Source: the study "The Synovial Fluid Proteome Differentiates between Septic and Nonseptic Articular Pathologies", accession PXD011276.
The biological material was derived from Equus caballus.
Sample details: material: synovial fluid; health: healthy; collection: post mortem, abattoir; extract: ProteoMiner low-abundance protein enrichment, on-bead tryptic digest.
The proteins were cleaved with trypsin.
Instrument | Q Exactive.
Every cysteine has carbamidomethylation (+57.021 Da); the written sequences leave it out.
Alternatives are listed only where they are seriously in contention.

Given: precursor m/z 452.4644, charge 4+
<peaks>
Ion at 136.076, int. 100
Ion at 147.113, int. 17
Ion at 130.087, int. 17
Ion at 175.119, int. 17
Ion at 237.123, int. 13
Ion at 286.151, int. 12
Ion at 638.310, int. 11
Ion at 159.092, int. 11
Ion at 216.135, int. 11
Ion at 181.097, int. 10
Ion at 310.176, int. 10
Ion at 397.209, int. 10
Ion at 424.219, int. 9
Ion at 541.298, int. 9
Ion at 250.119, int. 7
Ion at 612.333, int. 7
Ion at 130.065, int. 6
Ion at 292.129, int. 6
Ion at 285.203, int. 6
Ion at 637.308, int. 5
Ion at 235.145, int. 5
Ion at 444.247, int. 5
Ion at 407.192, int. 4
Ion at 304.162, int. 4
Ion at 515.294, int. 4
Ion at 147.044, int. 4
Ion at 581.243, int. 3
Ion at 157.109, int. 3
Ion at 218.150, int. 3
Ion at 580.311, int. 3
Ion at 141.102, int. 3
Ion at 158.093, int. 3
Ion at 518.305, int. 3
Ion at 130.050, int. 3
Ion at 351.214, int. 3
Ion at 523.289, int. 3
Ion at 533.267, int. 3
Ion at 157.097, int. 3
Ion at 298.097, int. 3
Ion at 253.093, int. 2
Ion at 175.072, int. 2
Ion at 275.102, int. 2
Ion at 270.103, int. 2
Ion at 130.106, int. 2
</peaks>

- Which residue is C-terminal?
  The residue is lysine (K).

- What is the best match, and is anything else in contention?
  RKTEWCHDNGVNYK
Probability correct: 99%
Other candidates: nothing close

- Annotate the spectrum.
  - y1-NH3, 130.087
- imm Y, 136.076
- y1, 147.113
- GV internal, 157.097
- imm W, 159.092
- HD internal, 253.093
- CH-CO internal, 270.103
- b2, 285.203
- CH internal, 298.097
- y2, 310.176
- y3-NH3, 407.192
- y3, 424.219
- b4, 515.294
- y4, 523.289
- y5, 580.311